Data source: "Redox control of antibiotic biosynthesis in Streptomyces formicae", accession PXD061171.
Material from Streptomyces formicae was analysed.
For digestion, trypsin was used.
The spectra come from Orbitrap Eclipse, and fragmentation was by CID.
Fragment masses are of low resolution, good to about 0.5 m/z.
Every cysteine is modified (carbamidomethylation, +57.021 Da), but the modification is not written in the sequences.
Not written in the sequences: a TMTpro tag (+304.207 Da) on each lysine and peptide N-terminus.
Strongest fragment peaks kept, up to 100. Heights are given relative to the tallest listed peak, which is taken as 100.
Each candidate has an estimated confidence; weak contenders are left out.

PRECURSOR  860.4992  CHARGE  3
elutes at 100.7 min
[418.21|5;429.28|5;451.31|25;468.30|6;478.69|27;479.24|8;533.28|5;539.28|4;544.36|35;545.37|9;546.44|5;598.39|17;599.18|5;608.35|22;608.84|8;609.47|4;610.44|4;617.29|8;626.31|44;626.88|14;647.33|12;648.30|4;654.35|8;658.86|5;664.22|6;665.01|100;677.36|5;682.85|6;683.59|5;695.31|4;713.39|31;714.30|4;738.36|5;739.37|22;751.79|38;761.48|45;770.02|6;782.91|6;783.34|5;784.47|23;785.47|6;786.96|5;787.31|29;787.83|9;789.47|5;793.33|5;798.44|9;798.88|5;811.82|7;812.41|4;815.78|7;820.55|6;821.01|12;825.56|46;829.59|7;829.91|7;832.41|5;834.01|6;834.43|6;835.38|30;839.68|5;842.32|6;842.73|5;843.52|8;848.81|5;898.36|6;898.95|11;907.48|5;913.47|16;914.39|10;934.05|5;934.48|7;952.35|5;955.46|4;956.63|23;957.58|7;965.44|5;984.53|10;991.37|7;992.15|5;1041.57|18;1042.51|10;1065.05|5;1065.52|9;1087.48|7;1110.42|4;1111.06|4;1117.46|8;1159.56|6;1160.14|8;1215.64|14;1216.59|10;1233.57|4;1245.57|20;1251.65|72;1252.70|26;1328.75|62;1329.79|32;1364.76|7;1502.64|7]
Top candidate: LGATPIVMQLPIGAEADFK [almost certain, 99%]
Mods: only the fixed ones; Chemical formula: C106[13C]14H197N23[15N]4O32S; Precursor mass error: +2.6 ppm; Share of listed intensity explained: 54%; Cleavages seen: 13 of 18; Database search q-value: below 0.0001; Protein match: Elongation factor G (fusA, A0A291QDD4); Protein's organism: Streptomyces formicae; Residues whose order the peaks leave open: G2-T4, P5-V7, P11-I12
Matched peaks: b1 418.21 | y1 451.31 | b8(2+) 544.36 | y2 598.39 | b9(2+) 608.35 | y9-H2O(2+) 617.29 | y9(2+) 626.31 | b4 647.33 | b4+i 648.30 | b10(2+) 665.01 | y10(2+) 682.85 | y3 713.39 | y3+i 714.30 | b12(2+) 770.02 | y4 784.47 | y4+i 785.47 | b13(2+) 798.44 | y12(2+) 812.41 | b14(2+) 834.01 | b15(2+) 898.95 | y5 913.47 | y5+i 914.39 | b16(2+) 934.05 | b7 956.63 | b7+i 957.58 | y6 984.53 | y7 1041.57 | y7+i 1042.51 | b18(2+) 1065.52 | b9 1215.64 | b9+i 1216.59 | y9 1251.65 | y9+i 1252.70 | b10 1328.75 | b10+i 1329.79 | y10 1364.76